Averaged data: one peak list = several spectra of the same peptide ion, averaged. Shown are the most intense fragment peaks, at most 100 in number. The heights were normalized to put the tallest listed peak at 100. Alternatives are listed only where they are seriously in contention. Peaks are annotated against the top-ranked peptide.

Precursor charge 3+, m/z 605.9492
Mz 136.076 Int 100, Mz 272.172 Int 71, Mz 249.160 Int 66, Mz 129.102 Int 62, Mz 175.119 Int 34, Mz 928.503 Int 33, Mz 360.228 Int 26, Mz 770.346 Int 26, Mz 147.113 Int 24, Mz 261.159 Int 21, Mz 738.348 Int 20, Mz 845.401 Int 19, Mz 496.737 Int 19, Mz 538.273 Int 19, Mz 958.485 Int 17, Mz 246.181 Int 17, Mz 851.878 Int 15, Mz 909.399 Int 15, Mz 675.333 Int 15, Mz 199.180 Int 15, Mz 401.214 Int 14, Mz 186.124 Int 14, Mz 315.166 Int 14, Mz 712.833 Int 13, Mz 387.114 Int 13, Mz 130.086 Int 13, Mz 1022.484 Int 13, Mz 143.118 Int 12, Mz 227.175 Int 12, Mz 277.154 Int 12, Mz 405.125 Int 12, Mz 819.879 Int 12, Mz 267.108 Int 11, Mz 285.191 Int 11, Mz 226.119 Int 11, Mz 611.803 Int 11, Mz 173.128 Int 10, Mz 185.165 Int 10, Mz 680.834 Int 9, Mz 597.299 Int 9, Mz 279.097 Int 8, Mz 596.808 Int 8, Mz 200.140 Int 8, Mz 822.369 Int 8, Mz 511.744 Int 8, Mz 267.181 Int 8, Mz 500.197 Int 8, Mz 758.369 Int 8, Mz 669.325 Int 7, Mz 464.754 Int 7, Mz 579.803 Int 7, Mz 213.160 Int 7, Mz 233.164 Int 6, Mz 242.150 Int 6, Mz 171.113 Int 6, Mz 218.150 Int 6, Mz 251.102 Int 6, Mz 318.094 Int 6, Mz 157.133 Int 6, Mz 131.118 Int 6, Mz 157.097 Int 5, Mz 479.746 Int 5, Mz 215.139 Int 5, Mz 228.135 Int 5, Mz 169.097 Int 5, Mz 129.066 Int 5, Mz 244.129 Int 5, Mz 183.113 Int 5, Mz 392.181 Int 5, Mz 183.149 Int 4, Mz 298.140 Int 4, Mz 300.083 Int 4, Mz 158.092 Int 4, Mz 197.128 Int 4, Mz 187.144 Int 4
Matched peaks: imm(Y) 136.08, y(1)-NH3 158.09, y(1) 175.12, int. IL-CO 199.18, int. IL 227.18, a(2) 249.16, int. YD-CO 251.10, int. HE 267.11, y(2) 272.17, b(2) 277.15, int. YD 279.10, int. DSD-H2O 300.08, int. DSD 318.09, b(3) 392.18, y(3) 401.21, int. DSDS 405.13, y(8)-CH4SO^2 479.75, y(8)^2 511.74, y(4) 538.27, y(10)-CH4SO^2 579.80, y(10)^2 611.80, y(5) 675.33, y(12)-CH4SO^2 680.83, y(12)^2 712.83, y(13)-CH4SO^2 738.35, y(6)-CH4SO 758.37, y(13)^2 770.35, y(14)-CH4SO^2 819.88, y(6) 822.37, y(7)-CH4SO 845.40, y(14)^2 851.88, y(7) 909.40, y(8)-CH4SO 958.49, y(8) 1022.48
Candidate peptides:
1. IYDSDSILSM[Oxidation]HHEPR | 99%
Formula: C77H118N22O27S
Monoisotopic mass: 1814.8257 Da
Protein's organism: Escherichia coli
Stretches of unproven order: S4-D5, S6-I7

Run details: The specimen is from Escherichia coli. Note that fragmentation was by HCD.